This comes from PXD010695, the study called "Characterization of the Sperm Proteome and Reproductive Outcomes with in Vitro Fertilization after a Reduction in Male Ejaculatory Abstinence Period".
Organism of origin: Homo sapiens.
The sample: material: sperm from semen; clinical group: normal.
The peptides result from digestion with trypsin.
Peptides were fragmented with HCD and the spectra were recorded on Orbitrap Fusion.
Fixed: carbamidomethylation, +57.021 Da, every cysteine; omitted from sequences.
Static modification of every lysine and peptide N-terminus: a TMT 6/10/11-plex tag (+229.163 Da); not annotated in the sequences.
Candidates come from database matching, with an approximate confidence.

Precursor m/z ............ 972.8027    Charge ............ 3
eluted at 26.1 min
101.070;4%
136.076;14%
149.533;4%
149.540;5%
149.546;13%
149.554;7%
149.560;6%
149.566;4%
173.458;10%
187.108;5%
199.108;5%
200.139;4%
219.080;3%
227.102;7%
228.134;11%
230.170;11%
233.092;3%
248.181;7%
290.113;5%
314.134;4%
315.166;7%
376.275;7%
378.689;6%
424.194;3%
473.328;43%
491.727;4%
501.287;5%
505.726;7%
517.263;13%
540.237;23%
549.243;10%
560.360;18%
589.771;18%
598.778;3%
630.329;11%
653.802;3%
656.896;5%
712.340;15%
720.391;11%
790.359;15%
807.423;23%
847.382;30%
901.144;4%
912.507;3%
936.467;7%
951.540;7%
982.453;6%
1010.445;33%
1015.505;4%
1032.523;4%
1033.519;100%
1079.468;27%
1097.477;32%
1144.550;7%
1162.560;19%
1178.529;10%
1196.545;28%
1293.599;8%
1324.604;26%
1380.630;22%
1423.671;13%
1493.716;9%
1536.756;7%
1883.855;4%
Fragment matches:
  376.275 y1
  473.328 y2
  560.360 y3
  720.391 y4
  807.423 y5
  936.467 y6
  1033.519 y7
  517.263 y7++
  1162.560 y8
  1293.599 y9
  1380.630 y10
  1493.716 y11
  501.287 b3
  630.329 b4
  790.359 b5
  847.382 b6
  1010.445 b7
  1097.477 b8
  1196.545 b9
  1324.604 b10
  1423.671 b11
  1536.756 b12
  1883.855 b15
  1015.505 y7-H2O
  1144.550 y8-H2O
  1079.468 b8-H2O
  1178.529 b9-H2O
  982.453 a7
  187.108 int(SV)
  199.108 int(EP-CO)
  200.139 int(VQ-CO)
  219.080 int(SM)
  227.102 int(EP)
  228.134 int(VQ)
  314.134 int(PES)
  315.166 int(SVQ)
  101.070 imm. Q
  136.076 imm. Y
  230.170 tag ion
Putative IDs:
1. AAEECGYSVQVISMEPESCSPK (confidence 0.99)
PTMs: only the fixed ones | Calculated monoisotopic mass: 2915.3757 Da | Stretches of unproven order: A1-E3